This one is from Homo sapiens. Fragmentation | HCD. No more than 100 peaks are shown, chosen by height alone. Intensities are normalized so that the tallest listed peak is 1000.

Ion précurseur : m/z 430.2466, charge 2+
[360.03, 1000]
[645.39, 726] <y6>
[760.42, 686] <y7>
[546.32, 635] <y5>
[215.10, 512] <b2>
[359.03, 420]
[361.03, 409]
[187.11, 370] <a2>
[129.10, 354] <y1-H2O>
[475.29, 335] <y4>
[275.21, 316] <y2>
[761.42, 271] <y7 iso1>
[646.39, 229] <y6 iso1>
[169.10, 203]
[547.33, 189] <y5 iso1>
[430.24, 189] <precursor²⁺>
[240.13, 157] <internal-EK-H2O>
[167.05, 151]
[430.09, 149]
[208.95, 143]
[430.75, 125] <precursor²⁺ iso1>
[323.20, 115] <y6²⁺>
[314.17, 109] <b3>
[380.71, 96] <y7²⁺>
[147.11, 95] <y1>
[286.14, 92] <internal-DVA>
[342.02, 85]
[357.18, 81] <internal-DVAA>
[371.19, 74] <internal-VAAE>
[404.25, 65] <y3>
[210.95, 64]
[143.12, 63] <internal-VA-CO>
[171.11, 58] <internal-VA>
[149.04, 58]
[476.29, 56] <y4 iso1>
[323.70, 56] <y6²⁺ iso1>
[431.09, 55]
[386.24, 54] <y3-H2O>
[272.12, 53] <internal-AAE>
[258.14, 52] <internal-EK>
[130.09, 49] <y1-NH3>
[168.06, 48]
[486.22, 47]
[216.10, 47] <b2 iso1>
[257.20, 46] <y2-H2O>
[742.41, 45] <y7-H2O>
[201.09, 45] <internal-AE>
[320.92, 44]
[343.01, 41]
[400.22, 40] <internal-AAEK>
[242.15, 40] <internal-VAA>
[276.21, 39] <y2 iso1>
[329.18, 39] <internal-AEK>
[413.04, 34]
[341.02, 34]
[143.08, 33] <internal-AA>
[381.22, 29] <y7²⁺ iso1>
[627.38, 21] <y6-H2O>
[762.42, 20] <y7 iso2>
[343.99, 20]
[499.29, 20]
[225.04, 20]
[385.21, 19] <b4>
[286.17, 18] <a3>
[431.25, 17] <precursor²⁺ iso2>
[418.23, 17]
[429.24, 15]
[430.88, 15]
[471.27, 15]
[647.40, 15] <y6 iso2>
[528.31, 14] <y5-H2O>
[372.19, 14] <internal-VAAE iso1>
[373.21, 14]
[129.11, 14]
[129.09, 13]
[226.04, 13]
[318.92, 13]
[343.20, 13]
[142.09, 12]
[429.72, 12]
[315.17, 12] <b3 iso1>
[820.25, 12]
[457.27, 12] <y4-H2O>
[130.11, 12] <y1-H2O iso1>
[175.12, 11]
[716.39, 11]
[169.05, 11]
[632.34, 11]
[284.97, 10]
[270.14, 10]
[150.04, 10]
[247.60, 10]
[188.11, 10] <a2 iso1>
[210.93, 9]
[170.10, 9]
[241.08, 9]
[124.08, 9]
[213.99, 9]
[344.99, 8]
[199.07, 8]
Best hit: VDVAAEKK, probability 99%
Intensity explained: 67% | Bonds covered: 7 of 7 | Species: Homo sapiens